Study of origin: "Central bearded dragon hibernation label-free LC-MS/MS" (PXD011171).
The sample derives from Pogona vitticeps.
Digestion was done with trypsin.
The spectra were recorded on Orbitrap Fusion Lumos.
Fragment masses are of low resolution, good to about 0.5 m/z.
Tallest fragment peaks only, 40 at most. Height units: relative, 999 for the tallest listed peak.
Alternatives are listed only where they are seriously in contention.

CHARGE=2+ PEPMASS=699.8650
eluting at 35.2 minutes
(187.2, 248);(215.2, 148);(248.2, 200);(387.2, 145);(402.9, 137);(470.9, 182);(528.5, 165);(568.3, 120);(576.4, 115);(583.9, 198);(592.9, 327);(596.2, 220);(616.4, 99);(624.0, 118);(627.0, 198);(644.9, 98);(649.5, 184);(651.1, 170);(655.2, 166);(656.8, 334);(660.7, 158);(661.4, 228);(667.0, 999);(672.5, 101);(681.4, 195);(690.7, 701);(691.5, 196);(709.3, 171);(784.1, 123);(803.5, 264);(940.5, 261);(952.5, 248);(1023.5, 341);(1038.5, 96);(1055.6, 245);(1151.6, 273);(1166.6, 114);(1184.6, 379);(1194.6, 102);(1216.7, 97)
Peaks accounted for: 187.2 is a2 | 215.2 is b2 | 248.2 is y2 | 470.9 is y8 2+ | 528.5 is y9 2+ | 568.3 is a5 | 576.4 is y5 | 592.9 is y10 2+ | 596.2 is b5 | 627.0 is b11 2+ | 649.5 is y11 2+ | 672.5 is y6-H2O | 681.4 is a6 | 690.7 is precursor-H2O 2+ | 709.3 is b6 | 803.5 is y7 | 940.5 is y8 | 952.5 is b8 | 1023.5 is b9 | 1038.5 is y9-NH3 | 1055.6 is y9 | 1151.6 is b10 | 1166.6 is y10-H2O | 1184.6 is y10
Candidate peptides:
1. TLEDHLNEAKTK: 0.99
Modifications: none; Monoisotopic mass: 1397.7151 Da; Precursor error: +0.3 ppm; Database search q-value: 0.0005; From protein: Myosin-15 isoform X1 (MYH15, A0ABM5FX89); Observed mass: 1397.715 Da; Residues the ladder does not order: none